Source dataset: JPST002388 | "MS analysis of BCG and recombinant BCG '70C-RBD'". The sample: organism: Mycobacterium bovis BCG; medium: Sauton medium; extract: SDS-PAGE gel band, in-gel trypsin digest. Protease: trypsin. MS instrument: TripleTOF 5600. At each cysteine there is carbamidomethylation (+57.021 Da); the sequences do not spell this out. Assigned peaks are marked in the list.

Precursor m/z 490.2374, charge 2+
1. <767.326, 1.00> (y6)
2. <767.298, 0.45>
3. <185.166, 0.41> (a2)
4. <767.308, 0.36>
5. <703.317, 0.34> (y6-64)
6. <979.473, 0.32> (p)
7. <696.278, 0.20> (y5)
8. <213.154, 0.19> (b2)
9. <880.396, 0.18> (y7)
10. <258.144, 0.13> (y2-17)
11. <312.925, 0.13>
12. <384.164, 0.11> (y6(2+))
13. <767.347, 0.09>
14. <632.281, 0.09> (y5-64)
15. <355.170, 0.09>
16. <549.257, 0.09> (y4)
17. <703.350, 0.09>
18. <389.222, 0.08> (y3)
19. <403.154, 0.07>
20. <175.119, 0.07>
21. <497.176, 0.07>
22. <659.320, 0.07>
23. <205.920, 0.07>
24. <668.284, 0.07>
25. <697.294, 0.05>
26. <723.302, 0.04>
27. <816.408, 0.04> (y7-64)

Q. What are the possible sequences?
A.
* VIAM(+15.99)CNQK (99%)